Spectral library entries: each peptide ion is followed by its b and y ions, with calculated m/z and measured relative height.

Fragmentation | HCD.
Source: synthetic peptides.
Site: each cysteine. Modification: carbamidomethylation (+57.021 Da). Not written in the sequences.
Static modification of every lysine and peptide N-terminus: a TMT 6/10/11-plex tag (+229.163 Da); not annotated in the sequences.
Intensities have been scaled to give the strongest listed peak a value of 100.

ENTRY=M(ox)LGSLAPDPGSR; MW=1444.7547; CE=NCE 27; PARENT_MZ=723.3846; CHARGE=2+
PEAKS
377.206 = 2 b1 | 416.225 = 100 y4 | 490.290 = 1 b2 | 747.427 = 2 b5 | 818.464 = 4 b6
1030.544 = 30 b8
$$$$

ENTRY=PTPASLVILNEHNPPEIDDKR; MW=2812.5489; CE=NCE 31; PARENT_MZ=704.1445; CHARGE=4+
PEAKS
175.119 = 14 y1 | 266.692 = 46 y2^2 | 324.206 = 14 y3^2 | 428.271 = 7 b2 | 438.261 = 14 y5^2
483.926 = 14 y10^3 | 532.377 = 7 y2 | 551.309 = 7 y7^2 | 564.955 = 11 y12^3 | 596.361 = 4 b4
599.835 = 68 y8^2 | 602.650 = 11 y13^3 | 640.344 = 11 y14^3 | 647.404 = 4 y3 | 656.857 = 32 y9^2
673.367 = 7 y15^3 | 683.393 = 100 b5 | 725.386 = 32 y10^2 | 751.432 = 11 b12^2 | 789.907 = 18 y11^2
796.477 = 39 b6 | 808.454 = 32 b13^2 | 846.929 = 54 y12^2 | 880.486 = 7 b20^3 | 895.545 = 43 b7
903.471 = 29 y13^2 | 960.013 = 21 y14^2 | 970.028 = 7 b16^2 | 1008.629 = 21 b8 | 1084.083 = 4 b18^2
1121.713 = 7 b9 | 1141.597 = 14 b19^2 | 1198.663 = 14 y8 | 1364.799 = 7 b11
$$$$

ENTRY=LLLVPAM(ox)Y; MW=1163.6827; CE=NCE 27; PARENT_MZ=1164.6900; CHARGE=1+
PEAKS
343.254 = 2 b1 | 456.338 = 6 b2 | 497.206 = 8 y4 | 569.422 = 27 b3 | 596.275 = 2 y5
668.491 = 100 b4 | 836.581 = 3 b6 | 983.616 = 3 b7
$$$$

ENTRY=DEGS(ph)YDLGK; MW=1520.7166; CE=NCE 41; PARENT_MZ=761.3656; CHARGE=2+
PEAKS
345.197 = 100 b1 | 376.276 = 40 y1 | 433.297 = 56 y2 | 474.240 = 40 b2 | 531.261 = 22 b3
546.381 = 84 y3 | 661.408 = 23 y4 | 824.472 = 12 y5 | 991.470 = 10 y6 | 1048.491 = 5 y7
$$$$

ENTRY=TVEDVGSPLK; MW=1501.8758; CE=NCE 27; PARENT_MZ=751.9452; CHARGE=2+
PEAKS
331.218 = 30 b1 | 376.276 = 46 y1 | 430.286 = 26 b2 | 559.329 = 28 b3 | 586.413 = 52 y3
673.445 = 8 y4 | 674.356 = 100 b4 | 730.466 = 64 y5 | 773.424 = 40 b5 | 829.534 = 71 y6
830.446 = 7 b6 | 917.478 = 29 b7 | 944.561 = 24 y7 | 1073.604 = 18 y8 | 1127.615 = 15 b9
1172.672 = 15 y9
$$$$

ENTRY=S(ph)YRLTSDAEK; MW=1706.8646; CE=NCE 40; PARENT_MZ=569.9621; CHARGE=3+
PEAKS
358.670 = 44 b3^2 | 376.276 = 78 y1 | 397.169 = 13 b1 | 415.212 = 4 b4^2 | 505.318 = 41 y2
566.766 = 14 b7^2 | 574.827 = 6 y8^2 | 576.355 = 100 y3 | 656.359 = 22 y9^2 | 691.382 = 35 y4
778.414 = 26 y5 | 879.462 = 18 y6 | 992.546 = 12 y7
$$$$

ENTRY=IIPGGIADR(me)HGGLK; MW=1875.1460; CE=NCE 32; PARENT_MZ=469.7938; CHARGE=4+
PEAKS
245.184 = 1 y2^2 | 304.198 = 2 y6^3 | 343.254 = 28 b1 | 366.219 = 8 y8^3 | 370.734 = 3 y5^2
376.276 = 10 y1 | 403.914 = 6 y9^3 | 422.921 = 8 y10^3 | 425.257 = 1 b10^3 | 441.928 = 1 y11^3
444.265 = 1 b11^3 | 455.793 = 12 y6^2 | 456.338 = 60 b2 | 463.272 = 3 b12^3 | 474.279 = 21 y12^3
489.360 = 2 y2 | 513.306 = 18 y7^2 | 546.381 = 3 y3 | 548.825 = 100 y8^2 | 568.853 = 2 b9^2
603.403 = 4 y4 | 605.367 = 8 y9^2 | 610.413 = 6 b4 | 633.878 = 15 y10^2 | 637.383 = 2 b10^2
662.388 = 35 y11^2 | 667.434 = 30 b5 | 710.915 = 7 y12^2 | 740.462 = 2 y5 | 780.518 = 2 b6
$$$$

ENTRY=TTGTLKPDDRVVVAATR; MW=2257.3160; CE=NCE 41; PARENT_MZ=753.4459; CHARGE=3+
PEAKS
175.119 = 94 y1 | 276.167 = 9 y2 | 331.218 = 24 b1 | 347.204 = 6 y3 | 418.241 = 10 y4
432.266 = 11 b2 | 436.277 = 51 y8^2 | 489.287 = 8 b3 | 493.791 = 100 y9^2 | 517.309 = 14 y5
530.842 = 19 b6^2 | 590.335 = 19 b4 | 599.831 = 7 y11^2 | 616.378 = 21 y6 | 636.882 = 17 b8^2
694.395 = 11 b9^2 | 703.419 = 13 b5 | 715.446 = 33 y7 | 772.446 = 4 b10^2 | 778.460 = 4 y12^2
871.547 = 12 y8 | 914.036 = 5 y15^2 | 921.048 = 4 b13^2 | 956.567 = 6 b14^2 | 964.560 = 6 y16^2
986.574 = 7 y9 | 1042.609 = 19 b16^2 | 1060.677 = 6 b6 | 1272.756 = 8 b8
$$$$

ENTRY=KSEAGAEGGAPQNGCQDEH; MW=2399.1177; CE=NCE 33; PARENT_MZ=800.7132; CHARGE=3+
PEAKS
156.077 = 36 y1 | 285.119 = 12 y2 | 294.218 = 1 b1^2 | 337.734 = 1 b2^2 | 373.132 = 2 y6^2
400.146 = 9 y3 | 402.255 = 8 b3^2 | 437.774 = 5 b4^2 | 466.284 = 6 b5^2 | 501.803 = 12 b6^2
528.205 = 4 y4 | 542.709 = 21 y9^2 | 566.324 = 26 b7^2 | 578.228 = 2 y10^2 | 587.428 = 3 b1
594.835 = 12 b8^2 | 623.346 = 46 b9^2 | 658.864 = 100 b10^2 | 688.236 = 3 y5 | 707.391 = 2 b11^2
745.257 = 9 y6 | 771.420 = 16 b12^2 | 803.503 = 2 b3 | 828.441 = 11 b13^2 | 856.952 = 7 b14^2
859.300 = 9 y7 | 874.540 = 2 b4 | 931.561 = 2 b5 | 936.967 = 4 b15^2 | 1000.997 = 3 b16^2
1002.598 = 3 b6 | 1058.510 = 11 b17^2 | 1084.411 = 23 y9 | 1123.031 = 14 b18^2 | 1131.641 = 5 b7
1155.448 = 1 y10 | 1188.662 = 2 b8 | 1245.684 = 4 b9 | 1269.491 = 4 y12 | 1316.721 = 15 b10
$$$$

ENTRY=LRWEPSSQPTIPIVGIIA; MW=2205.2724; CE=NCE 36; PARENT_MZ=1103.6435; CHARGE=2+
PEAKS
203.139 = 11 y2 | 343.254 = 2 b1 | 472.313 = 1 y5 | 499.355 = 5 b2 | 655.856 = 13 b9^2
682.450 = 5 y7 | 685.435 = 2 b3 | 706.380 = 100 b10^2 | 762.922 = 70 b11^2 | 811.449 = 16 b12^2
814.477 = 18 b4 | 867.991 = 16 b13^2 | 917.525 = 5 b14^2 | 946.036 = 12 b15^2 | 998.562 = 2 b6
1002.578 = 2 b16^2 | 1085.594 = 5 b7 | 1213.653 = 21 b8 | 1411.753 = 9 b10 | 1524.837 = 16 b11
1734.974 = 1 b13
$$$$

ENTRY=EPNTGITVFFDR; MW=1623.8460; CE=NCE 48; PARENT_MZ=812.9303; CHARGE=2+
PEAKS
175.119 = 100 y1 | 290.146 = 8 y2 | 359.213 = 71 b1 | 437.214 = 5 y3 | 456.266 = 7 b2
570.308 = 13 b3 | 584.283 = 14 y4 | 585.301 = 3 y10^2 | 671.356 = 9 b4 | 683.351 = 7 y5
728.378 = 34 b5 | 784.399 = 6 y6 | 841.462 = 8 b6 | 897.483 = 2 y7 | 942.509 = 7 b7
954.504 = 5 y8 | 1055.552 = 2 y9 | 1169.595 = 2 y10 | 1266.648 = 8 y11
$$$$

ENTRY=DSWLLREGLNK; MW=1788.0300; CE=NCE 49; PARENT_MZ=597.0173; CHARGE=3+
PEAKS
345.197 = 88 b1 | 376.276 = 48 y1 | 432.229 = 100 b2 | 473.288 = 14 y6^2 | 490.319 = 40 y2
500.793 = 5 b6^2 | 529.830 = 2 y7^2 | 565.314 = 1 b7^2 | 586.372 = 3 y8^2 | 593.825 = 3 b8^2
603.403 = 6 y3 | 618.308 = 96 b3 | 650.367 = 2 b9^2 | 660.424 = 22 y4 | 707.388 = 3 b10^2
722.927 = 8 y10^2 | 731.393 = 59 b4 | 789.467 = 12 y5 | 844.477 = 13 b5 | 1000.578 = 3 b6
1186.642 = 2 b8
$$$$